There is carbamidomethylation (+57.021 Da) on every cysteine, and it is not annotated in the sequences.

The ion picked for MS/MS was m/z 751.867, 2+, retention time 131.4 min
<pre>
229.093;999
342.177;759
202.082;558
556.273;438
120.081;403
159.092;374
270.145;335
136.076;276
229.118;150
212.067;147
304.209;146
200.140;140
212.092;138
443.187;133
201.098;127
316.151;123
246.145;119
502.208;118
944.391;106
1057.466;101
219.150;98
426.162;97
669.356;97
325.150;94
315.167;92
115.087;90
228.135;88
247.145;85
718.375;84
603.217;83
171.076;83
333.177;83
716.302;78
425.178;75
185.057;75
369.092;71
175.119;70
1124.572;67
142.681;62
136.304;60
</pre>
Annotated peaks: 246.145: y2 +NL, 333.177: y3 +S, 229.093: b2 +NN, 342.177: b3 +L, 502.208: b4 +C, 944.391: b9, 1057.466: b10 +I, 228.135: y2-H2O, 229.118: y2-NH3, 315.167: y3-H2O, 316.151: y3-NH3, 212.067: b2-NH3, 325.150: b3-NH3, 201.098: a2, 202.082: internal SN, 443.187: internal PSGSN, 556.273: internal PSGSNI
Possible peptides:
* NNLCPSGSNIISNL	0.99
Mods: only the fixed ones
Molecular formula: C61H103N19O23S
Theoretical neutral mass: 1501.7195 Da
From protein: CD81 antigen (CD81, P60033)
Species: Homo sapiens
Observed mass: 1501.719 Da
Cleavage: one end was not made by the enzyme
Order taken from the database: P5-N9, N13-L14

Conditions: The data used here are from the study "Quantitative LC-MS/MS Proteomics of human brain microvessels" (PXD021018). Organism: Homo sapiens. The sample: material: brain microvessels; extract: tryptic peptides (FASP). Protein cleavage by trypsin. Recorded with HCD fragmentation (instrument: Q Exactive HF).